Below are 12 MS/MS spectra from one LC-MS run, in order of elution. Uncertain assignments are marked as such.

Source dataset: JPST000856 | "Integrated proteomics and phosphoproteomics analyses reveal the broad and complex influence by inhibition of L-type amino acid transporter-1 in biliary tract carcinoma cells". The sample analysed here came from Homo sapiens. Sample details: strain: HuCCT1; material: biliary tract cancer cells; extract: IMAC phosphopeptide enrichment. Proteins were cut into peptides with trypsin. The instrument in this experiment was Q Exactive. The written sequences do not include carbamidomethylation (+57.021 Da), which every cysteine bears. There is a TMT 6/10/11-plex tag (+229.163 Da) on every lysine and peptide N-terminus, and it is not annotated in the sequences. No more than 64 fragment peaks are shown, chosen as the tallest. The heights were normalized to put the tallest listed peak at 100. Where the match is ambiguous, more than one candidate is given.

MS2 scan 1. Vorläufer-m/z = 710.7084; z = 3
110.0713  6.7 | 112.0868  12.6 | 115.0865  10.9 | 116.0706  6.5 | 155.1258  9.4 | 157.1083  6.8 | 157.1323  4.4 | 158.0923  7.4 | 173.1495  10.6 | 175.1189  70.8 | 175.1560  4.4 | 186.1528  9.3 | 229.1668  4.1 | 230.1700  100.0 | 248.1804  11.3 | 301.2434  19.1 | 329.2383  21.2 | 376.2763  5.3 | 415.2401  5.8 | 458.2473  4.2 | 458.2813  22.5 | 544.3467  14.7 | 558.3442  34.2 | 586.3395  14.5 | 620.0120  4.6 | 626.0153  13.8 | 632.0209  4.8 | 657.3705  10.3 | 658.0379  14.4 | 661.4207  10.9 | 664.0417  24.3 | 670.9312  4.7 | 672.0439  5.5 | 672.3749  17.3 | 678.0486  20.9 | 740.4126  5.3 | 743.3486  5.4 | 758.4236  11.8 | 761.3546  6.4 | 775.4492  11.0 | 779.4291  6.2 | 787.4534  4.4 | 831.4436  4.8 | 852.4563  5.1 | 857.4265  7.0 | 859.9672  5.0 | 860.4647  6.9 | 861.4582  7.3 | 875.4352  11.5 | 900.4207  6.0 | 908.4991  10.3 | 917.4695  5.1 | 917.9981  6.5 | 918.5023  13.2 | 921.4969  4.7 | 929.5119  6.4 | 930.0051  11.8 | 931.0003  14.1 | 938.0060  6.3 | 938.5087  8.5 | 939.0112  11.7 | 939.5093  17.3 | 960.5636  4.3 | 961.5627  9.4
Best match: VEQATKPS[Phospho]FESGRR [80%]; else VEQATKPSFES[Phospho]GRR [15%]
The site of the modification is ambiguous.
Protein: RNA-binding motif protein, X chromosome (RBMX, P38159); Residues: 81-94; Precursor neutral mass: 2129.103 Da
What each peak is, assuming the first:
imm(R-17) 112.0868
y1-18 157.1083
y1-17 158.0923
y1 175.1189
intact tag 230.1700
a1 301.2434
b1 329.2383
y4-17 458.2473
b2 458.2813
b6^2+ 558.3442
b3 586.3395
b4 657.3705
precursor-98^3+ 678.0486
b5-18 740.4126
b5 758.4236
b10-98^2+ 779.4291
y13-98^2+ 852.4563
b13-98^2+ 929.5119

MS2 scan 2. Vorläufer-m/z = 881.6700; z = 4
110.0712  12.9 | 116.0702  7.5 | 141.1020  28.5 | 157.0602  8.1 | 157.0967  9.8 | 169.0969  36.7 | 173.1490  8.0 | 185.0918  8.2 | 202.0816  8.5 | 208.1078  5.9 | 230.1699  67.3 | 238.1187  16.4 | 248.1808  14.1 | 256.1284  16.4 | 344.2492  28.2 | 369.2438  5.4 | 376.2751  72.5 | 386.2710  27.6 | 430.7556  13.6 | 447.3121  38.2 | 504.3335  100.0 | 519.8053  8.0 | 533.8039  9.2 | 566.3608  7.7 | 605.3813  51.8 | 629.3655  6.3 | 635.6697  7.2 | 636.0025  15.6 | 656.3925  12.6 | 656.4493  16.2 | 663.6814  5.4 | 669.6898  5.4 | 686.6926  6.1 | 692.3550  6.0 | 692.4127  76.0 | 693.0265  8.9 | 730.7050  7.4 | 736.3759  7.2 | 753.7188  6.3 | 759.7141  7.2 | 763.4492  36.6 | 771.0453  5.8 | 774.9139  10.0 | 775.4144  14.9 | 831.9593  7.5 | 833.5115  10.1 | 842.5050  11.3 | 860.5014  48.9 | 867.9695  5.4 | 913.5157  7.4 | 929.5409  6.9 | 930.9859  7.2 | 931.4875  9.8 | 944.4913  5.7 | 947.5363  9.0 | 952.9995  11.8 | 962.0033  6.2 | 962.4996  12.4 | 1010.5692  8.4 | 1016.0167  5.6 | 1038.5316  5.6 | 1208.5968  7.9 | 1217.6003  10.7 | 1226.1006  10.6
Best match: no confident match
Precursor neutral mass: 3522.651 Da

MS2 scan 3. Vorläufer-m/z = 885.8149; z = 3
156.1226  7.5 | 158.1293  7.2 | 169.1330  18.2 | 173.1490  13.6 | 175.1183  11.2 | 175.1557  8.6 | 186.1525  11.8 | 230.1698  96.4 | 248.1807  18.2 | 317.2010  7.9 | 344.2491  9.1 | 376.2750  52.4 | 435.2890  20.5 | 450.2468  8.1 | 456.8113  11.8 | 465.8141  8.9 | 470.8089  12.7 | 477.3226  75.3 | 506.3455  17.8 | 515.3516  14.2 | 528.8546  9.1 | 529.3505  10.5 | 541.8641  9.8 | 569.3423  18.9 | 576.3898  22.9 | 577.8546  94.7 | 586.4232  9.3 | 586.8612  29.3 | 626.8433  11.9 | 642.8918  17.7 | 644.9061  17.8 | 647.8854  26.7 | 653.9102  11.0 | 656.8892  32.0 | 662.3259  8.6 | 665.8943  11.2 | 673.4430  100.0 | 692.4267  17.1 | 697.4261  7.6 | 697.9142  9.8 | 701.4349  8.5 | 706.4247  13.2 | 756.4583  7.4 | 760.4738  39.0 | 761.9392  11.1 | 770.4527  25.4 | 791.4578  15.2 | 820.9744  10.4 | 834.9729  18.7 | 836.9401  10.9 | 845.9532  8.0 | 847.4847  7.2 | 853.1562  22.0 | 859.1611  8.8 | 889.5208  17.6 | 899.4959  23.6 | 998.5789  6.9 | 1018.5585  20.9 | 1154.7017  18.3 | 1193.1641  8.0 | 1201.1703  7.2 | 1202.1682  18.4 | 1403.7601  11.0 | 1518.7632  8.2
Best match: RKGS[Phospho]AVDASVQEESPVTK [99%]
Chemical formula: C102[13C]12H195N27[15N]3O39P; Error: -0.8 ppm; Protein: Pericentrin (PCNT, O95613); Residues: 41-58; Precursor neutral mass: 2654.423 Da
What each peak is:
intact tag 230.1698
y1 376.2750
b4-98^2+ 435.2890
b5-98^2+ 470.8089
y2 477.3226
y3 576.3898
b7-98^2+ 577.8546
b7^2+ 626.8433
b9-98^2+ 656.8892
y4 673.4430
b10-98^2+ 706.4247
y5 760.4738
b11-98^2+ 770.4527
b12-98^2+ 834.9729
precursor-98^3+ 853.1562
y6 889.5208
b13-98^2+ 899.4959
y7 1018.5585
b7-98 1154.7017
y11 1403.7601

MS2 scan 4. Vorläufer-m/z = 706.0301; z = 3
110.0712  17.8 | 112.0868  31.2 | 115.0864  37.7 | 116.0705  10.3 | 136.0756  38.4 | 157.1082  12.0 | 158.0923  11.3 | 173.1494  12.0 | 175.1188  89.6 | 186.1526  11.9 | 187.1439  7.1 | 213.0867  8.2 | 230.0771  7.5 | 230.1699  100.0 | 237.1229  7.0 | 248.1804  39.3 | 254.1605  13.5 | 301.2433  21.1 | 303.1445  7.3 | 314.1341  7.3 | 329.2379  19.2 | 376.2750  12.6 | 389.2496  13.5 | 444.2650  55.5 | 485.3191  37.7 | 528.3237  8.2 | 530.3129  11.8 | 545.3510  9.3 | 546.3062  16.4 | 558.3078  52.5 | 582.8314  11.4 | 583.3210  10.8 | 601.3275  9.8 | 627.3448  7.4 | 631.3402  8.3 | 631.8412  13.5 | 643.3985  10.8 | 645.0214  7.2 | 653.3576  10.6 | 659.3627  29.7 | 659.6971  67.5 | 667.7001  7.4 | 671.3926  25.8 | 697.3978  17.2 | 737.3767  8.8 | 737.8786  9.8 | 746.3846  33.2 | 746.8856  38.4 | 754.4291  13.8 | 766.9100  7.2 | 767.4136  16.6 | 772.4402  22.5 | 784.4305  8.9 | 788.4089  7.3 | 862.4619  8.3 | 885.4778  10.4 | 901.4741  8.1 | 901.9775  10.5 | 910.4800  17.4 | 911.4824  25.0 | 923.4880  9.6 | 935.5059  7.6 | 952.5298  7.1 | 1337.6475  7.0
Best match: VDNLTYRTS[Phospho]PDTLRR [65%]; else VDNLTYRT[Phospho]SPDTLRR [30%]
The site of the modification is ambiguous.
Protein: Serine/arginine-rich splicing factor 2 (SRSF2, Q01130); Residues: 18-32; Precursor neutral mass: 2115.068 Da
What each peak is, assuming the first:
imm(R-17) 112.0868
imm(Y) 136.0756
y1-18 157.1082
y1-17 158.0923
y1 175.1188
intact tag 230.1699
a1 301.2433
int PDT 314.1341
b1 329.2379
b2 444.2650
y4-17 528.3237
a3 530.3129
y4 545.3510
b7^2+ 546.3062
b3 558.3078
int PDTLR 583.3210
b9-98^2+ 631.3402
a4 643.3985
b4 671.3926
b11-98^2+ 737.3767
b11-98^2+ isotope 737.8786
b5-18 754.4291
b5 772.4402
b6 935.5059

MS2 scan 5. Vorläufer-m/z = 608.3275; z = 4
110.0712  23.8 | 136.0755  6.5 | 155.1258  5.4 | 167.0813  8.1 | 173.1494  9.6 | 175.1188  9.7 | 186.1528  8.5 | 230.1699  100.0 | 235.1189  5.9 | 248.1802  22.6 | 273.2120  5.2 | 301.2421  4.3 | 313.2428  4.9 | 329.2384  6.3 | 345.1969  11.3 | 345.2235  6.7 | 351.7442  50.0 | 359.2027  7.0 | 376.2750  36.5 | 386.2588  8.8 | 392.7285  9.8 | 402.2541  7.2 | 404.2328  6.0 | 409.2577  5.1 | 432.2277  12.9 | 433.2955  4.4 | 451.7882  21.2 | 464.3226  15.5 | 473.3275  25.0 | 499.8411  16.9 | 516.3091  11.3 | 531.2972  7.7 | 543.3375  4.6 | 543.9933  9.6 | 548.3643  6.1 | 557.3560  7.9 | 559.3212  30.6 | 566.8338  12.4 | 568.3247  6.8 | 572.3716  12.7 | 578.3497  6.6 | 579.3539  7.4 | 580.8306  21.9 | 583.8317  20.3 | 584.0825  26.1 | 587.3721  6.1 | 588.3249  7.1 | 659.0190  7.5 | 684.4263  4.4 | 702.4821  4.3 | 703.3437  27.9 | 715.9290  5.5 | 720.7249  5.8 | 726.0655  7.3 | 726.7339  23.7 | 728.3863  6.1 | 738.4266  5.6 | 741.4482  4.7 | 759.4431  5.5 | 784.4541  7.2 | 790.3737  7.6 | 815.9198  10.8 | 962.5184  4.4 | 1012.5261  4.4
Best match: DSVGDSLS[Phospho]GKEDLGRK [90%]; else DSVGDS[Phospho]LSGKEDLGRK [10%]
The site of the modification is ambiguous.
Chemical formula: C91[13C]12H176N24[15N]3O37P; Error: +1.5 ppm; Protein: MAX gene-associated protein (MGA, Q8IWI9); Residues: 571-586; Precursor neutral mass: 2429.281 Da
What each peak is, assuming the first:
intact tag 230.1699
b1 345.1969
y4^2+ 351.7442
y1 376.2750
a2 404.2328
y5^2+ 409.2577
b2 432.2277
b3 531.2972
y3-17 572.3716
precursor-98^4+ 583.8317
precursor-98^4+ isotope 584.0825
y4 702.4821
b5 703.3437
b6 790.3737
b12-98^2+ 815.9198

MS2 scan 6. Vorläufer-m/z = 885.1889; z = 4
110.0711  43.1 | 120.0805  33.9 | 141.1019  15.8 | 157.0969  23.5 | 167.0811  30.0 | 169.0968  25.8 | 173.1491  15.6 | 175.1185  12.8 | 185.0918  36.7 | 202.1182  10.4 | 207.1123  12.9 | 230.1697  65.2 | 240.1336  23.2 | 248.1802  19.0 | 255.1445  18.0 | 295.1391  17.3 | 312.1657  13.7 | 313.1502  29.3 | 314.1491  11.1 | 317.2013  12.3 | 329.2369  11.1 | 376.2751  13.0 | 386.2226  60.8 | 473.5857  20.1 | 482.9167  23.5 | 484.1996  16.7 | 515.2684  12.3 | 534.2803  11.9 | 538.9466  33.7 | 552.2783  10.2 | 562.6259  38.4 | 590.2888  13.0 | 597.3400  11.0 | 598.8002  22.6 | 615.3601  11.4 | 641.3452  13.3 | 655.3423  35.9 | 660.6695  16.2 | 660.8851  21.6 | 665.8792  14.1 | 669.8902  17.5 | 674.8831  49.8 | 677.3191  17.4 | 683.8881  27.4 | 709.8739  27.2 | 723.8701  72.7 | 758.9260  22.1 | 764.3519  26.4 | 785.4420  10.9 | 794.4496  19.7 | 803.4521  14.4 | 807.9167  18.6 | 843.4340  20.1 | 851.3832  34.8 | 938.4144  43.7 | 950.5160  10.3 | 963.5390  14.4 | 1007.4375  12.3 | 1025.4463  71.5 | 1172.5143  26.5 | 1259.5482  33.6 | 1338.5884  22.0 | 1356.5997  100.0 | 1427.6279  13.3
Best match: SS[Phospho]PKEELHPAAPSQLAPSFSSSSSSSSGPR [95%]
Chemical formula: C142[13C]8H240N39[15N]2O55P; Error: +2.1 ppm; Protein: Signal-induced proliferation-associated 1-like protein 1 (SIPA1L1, O43166); Residues: 1442-1471; Precursor neutral mass: 3536.726 Da
What each peak is:
imm(H) 110.0711
imm(F) 120.0805
int PA-28 141.1019
int PS-28 157.0969
int PS-18 167.0811
int PA 169.0968
y1 175.1185
int PS 185.0918
intact tag 230.1697
int PAA 240.1336
y2-17 255.1445
int PSQ-18 295.1391
y3-17 312.1657
int PSQ 313.1502
b1 317.2013
b2-98 386.2226
b8^3+ 482.9167
b2 484.1996
b9^3+ 515.2684
b5^2+ 534.2803
b10^3+ 538.9466
int PAAPSQ 552.2783
b11^3+ 562.6259
y6 590.2888
b6^2+ 598.8002
b7^2+ 655.3423
b8-98^2+ 674.8831
y7 677.3191
b8^2+ 723.8701
b10-98^2+ 758.9260
y8 764.3519
b11-98^2+ 794.4496
b10^2+ 807.9167
b11^2+ 843.4340
y9 851.3832
y10 938.4144
b14-98^2+ 950.5160
int PKEELH 963.5390
y11-18 1007.4375
y11 1025.4463
y12 1172.5143
y13 1259.5482
y14-18 1338.5884
y14 1356.5997
y15 1427.6279

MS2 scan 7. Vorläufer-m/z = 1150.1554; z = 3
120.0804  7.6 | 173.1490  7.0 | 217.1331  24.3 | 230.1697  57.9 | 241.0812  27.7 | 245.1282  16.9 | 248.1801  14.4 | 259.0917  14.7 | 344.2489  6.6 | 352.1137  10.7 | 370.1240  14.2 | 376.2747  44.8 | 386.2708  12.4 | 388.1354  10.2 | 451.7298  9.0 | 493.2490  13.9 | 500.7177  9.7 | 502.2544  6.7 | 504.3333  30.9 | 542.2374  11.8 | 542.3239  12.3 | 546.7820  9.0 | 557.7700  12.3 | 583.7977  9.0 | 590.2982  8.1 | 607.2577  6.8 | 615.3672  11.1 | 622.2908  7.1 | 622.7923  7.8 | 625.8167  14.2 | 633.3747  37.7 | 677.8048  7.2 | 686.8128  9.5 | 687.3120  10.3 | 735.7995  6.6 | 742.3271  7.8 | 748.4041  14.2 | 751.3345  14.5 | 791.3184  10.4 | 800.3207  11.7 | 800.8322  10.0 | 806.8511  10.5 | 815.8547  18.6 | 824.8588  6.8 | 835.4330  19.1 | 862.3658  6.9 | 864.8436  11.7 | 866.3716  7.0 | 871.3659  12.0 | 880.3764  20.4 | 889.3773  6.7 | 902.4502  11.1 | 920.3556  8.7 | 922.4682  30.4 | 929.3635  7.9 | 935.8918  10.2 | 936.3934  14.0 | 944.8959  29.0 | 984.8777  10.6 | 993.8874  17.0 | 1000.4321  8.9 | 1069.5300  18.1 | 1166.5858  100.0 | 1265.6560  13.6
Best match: RSS[Phospho]TSGDT[Phospho]EEEEEEEVVPFSSDEQK [55%]; else RS[Phospho]STSGDT[Phospho]EEEEEEEVVPFSSDEQK [25%]; else RSSTS[Phospho]GDT[Phospho]EEEEEEEVVPFSSDEQK [10%]; else RSST[Phospho]SGDT[Phospho]EEEEEEEVVPFSSDEQK [5%]
The site of the modification is ambiguous.
Protein: Zinc finger protein 185 (ZNF185, O15231); Residues: 151-175; Precursor neutral mass: 3447.444 Da
What each peak is, assuming the first:
imm(F) 120.0804
int PF-28 217.1331
intact tag 230.1697
int EE-18 241.0812
int PF 245.1282
int EE 259.0917
int EEE-18 370.1240
y1 376.2747
b1 386.2708
int EEE 388.1354
b7-98^2+ 451.7298
b7^2+ 500.7177
y2 504.3333
b8-98^2+ 542.2374
b3-98 542.3239
y8^2+ 583.7977
y3-18 615.3672
b3-18 622.2908
y3 633.3747
b11-98^2+ 735.7995
y4 748.4041
b12-98^2+ 800.3207
y5 835.4330
b13-98^2+ 864.8436
b7-98 902.4502
y6 922.4682
b14-98^2+ 929.3635
b15-98^2+ 993.8874
b7 1000.4321
y7 1069.5300
y8 1166.5858
y9 1265.6560

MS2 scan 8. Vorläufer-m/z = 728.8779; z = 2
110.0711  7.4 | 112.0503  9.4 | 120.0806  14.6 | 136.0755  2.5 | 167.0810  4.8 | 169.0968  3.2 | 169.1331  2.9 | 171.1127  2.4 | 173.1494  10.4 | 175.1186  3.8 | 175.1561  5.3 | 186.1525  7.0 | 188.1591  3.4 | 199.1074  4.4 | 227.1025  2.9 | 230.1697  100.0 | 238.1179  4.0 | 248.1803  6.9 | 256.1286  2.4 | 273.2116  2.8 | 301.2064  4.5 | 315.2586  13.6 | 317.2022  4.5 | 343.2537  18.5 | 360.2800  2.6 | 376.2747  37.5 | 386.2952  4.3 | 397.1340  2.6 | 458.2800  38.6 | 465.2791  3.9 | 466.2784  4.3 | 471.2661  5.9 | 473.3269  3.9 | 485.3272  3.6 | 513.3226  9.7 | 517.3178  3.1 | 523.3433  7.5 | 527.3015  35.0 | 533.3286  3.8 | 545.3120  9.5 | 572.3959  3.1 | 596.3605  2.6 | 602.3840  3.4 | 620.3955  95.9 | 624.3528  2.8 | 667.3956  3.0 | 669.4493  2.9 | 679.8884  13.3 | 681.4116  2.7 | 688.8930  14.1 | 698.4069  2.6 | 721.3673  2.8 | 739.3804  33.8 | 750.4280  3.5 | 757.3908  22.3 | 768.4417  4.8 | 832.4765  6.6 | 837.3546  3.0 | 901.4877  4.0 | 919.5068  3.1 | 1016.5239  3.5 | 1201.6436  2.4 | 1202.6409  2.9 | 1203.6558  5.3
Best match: LDS[Phospho]PDPFK [99%]
Chemical formula: C58[13C]8H104N11[15N]2O21P; Error: -0.3 ppm; Protein: Epidermal growth factor receptor substrate 15 (EPS15, P42566); Residues: 794-801; Precursor neutral mass: 1455.741 Da
What each peak is:
imm(F) 120.0806
intact tag 230.1697
a1 315.2586
b1 343.2537
y1 376.2747
b2 458.2800
y2 523.3433
b3-98 527.3015
y3-18 602.3840
y3 620.3955
b4-98 624.3528
precursor-98^2+ 679.8884
b5-98 739.3804
y5 832.4765
b5 837.3546
y6-98 901.4877
y7-98 1016.5239

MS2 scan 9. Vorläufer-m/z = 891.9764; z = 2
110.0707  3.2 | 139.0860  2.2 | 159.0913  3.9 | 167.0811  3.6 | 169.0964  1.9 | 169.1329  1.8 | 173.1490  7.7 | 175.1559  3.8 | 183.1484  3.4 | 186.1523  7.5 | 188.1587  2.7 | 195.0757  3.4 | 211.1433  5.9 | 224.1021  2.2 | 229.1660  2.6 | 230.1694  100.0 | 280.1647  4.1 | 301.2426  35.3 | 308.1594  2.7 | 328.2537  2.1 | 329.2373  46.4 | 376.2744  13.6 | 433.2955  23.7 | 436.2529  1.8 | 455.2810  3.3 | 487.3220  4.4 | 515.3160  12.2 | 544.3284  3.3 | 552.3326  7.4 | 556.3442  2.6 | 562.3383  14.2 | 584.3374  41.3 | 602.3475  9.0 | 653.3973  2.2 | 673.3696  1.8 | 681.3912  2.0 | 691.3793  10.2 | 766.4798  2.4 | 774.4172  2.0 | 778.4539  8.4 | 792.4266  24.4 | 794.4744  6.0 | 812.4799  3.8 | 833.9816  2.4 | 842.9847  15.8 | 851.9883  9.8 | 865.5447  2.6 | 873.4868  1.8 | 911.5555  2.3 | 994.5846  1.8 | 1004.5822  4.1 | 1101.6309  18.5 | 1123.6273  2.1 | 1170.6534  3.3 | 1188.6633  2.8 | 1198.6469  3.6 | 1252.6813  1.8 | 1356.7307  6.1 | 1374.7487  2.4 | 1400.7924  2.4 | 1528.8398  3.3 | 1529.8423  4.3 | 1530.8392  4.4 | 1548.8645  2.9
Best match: VWS[Phospho]PLVTEEGK [99%]
Chemical formula: C73[13C]8H130N15[15N]2O25P; Error: +0.7 ppm; Protein: PDZ and LIM domain protein 1 (PDLIM1, O00151); Residues: 88-98; Precursor neutral mass: 1781.938 Da
What each peak is:
imm(W) 159.0913
int PL-28 183.1484
int PL 211.1433
intact tag 230.1694
a1 301.2426
b1 329.2373
y1 376.2744
y2 433.2955
a2 487.3220
b2 515.3160
y3-18 544.3284
y3 562.3383
b3-98 584.3374
y4-18 673.3696
b4-98 681.3912
y4 691.3793
y5-18 774.4172
y5 792.4266
b5-98 794.4744
precursor-98^2+ 842.9847
y6-18 873.4868
b7-98 994.5846
y7 1004.5822
y8 1101.6309
b8-98 1123.6273
y9-98 1170.6534
b9-98 1252.6813
y10-98 1356.7307

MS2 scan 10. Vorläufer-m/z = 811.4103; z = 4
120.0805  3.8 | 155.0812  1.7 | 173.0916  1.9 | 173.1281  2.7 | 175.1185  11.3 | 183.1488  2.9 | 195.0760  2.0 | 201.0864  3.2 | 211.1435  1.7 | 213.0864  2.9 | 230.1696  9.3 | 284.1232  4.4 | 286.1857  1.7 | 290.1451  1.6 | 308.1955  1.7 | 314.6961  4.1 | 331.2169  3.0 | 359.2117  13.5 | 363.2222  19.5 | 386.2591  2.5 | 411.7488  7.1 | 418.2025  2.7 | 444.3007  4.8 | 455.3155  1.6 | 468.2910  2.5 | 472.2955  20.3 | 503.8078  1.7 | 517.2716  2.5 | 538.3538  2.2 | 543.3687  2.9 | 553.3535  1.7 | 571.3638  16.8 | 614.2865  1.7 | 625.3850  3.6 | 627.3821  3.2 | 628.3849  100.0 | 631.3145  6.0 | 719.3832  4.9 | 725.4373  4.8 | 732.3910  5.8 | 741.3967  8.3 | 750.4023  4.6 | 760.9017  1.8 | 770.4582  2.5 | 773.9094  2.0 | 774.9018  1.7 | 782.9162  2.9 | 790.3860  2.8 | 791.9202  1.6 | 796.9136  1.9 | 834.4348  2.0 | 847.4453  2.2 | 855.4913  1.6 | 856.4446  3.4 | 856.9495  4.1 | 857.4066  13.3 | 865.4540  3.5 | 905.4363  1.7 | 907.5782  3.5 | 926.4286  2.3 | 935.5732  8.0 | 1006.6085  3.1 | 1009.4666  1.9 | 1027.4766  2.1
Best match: ELVGPPLAET[Phospho]VFTPKTS[Phospho]PENVQDR [65%]; else ELVGPPLAETVFT[Phospho]PKTS[Phospho]PENVQDR [30%]
The site of the modification is ambiguous.
Protein: E3 SUMO-protein ligase RanBP2 (RANBP2, P49792); Residues: 1384-1407; Precursor neutral mass: 3241.612 Da
What each peak is, assuming the first:
imm(F) 120.0805
int GP 155.0812
int AE-28 173.0916
y1 175.1185
int PL-28 183.1488
int AE 201.0864
int PL 211.1435
intact tag 230.1696
y2 290.1451
int PPL 308.1955
a1 331.2169
b1 359.2117
y3 418.2025
a2 444.3007
int PK 455.3155
b2 472.2955
y4 517.2716
a3 543.3687
b3-18 553.3535
b3 571.3638
y5-17 614.2865
b4 628.3849
y5 631.3145
b5 725.4373
y11-98^2+ 741.3967
y11^2+ 790.3860
y12-98^2+ 791.9202
y7 857.4066
y13-98^2+ 865.4540
y13-18^2+ 905.4363
a7 907.5782
y8-98 926.4286
b7 935.5732
b8 1006.6085
y9-98 1027.4766

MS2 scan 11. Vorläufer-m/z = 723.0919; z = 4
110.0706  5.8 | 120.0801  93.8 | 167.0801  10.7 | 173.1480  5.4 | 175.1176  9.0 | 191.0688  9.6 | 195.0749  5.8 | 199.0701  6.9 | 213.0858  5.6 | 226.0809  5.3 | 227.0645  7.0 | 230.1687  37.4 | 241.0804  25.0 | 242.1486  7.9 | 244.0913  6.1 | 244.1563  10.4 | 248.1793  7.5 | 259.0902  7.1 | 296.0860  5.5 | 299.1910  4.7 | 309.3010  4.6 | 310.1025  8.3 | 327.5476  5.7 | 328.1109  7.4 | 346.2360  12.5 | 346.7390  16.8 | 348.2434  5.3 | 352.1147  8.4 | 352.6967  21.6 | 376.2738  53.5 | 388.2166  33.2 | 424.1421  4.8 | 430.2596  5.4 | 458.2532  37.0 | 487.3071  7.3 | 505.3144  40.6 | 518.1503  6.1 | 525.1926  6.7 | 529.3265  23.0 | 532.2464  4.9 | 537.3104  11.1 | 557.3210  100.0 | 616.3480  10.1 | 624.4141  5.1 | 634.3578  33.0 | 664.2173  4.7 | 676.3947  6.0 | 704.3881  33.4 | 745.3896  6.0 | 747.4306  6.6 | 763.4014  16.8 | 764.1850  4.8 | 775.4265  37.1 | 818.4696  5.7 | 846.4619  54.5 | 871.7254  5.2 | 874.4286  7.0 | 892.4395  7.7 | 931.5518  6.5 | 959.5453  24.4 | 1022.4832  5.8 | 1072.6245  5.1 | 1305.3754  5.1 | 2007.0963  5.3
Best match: GGNVFAALIQDQS[Phospho]EEEEEEEK [99%]
Chemical formula: C114[13C]8H192N27[15N]2O49P; Error: +0.5 ppm; Protein: ATP-binding cassette sub-family F member 1 (ABCF1, Q8NE71); Residues: 128-148; Precursor neutral mass: 2888.338 Da
What each peak is:
imm(F) 120.0801
intact tag 230.1687
int EE-18 241.0804
int IQ 242.1486
int QD 244.0913
y2-18^2+ 244.1563
int EE 259.0902
y1 376.2738
a3 430.2596
b3 458.2532
y2-18 487.3071
y2 505.3144
a4 529.3265
b4 557.3210
y3-18 616.3480
y3 634.3578
a5 676.3947
b5 704.3881
y4-18 745.3896
a6 747.4306
y4 763.4014
b6 775.4265
a7 818.4696
b7 846.4619
y5-18 874.4286
y5 892.4395
a8 931.5518
b8 959.5453
b9 1072.6245

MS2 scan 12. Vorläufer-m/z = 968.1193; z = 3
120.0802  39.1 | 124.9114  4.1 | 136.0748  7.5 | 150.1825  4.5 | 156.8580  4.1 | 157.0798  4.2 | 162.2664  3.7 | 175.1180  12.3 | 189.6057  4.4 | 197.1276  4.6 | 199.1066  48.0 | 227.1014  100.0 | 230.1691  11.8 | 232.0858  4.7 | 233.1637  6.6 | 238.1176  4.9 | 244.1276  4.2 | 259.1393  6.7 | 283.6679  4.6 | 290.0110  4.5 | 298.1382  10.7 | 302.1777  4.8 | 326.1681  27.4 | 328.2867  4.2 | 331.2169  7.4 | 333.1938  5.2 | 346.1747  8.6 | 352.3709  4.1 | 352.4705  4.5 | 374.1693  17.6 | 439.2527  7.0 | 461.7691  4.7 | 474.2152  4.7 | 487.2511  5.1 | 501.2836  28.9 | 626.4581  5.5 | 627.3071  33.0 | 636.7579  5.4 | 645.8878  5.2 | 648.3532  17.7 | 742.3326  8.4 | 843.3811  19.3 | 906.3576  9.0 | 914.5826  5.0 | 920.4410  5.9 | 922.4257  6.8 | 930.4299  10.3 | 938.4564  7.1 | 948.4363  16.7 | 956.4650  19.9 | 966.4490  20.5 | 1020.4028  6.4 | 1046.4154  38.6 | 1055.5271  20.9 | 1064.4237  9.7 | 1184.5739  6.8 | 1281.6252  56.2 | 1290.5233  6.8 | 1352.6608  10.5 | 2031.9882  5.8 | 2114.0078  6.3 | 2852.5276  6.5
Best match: TS[Phospho]TFCGTPEFLAPEVLTDTSYTR [50%]; else TST[Phospho]FCGTPEFLAPEVLTDTSYTR [50%]
The site of the modification is ambiguous.
Protein: Serine/threonine-protein kinase N1 (PKN1, Q16512); Residues: 772-794; Precursor neutral mass: 2901.336 Da
What each peak is, assuming the first:
imm(F) 120.0802
imm(Y) 136.0748
y1 175.1180
int TP 199.1066
int PE 227.1014
intact tag 230.1691
y2-17 259.1393
int APE 298.1382
int PEV 326.1681
b1 331.2169
int PEF 374.1693
int PEVL 439.2527
int PEFL 487.2511
b3-98 501.2836
y5 627.3071
b4-98 648.3532
y6 742.3326
y7 843.3811
b5 906.3576
y8-18 938.4564
y8 956.4650
b7-98 966.4490
b7-18 1046.4154
y9 1055.5271
b7 1064.4237
y10 1184.5739
y11 1281.6252
b9 1290.5233
y12 1352.6608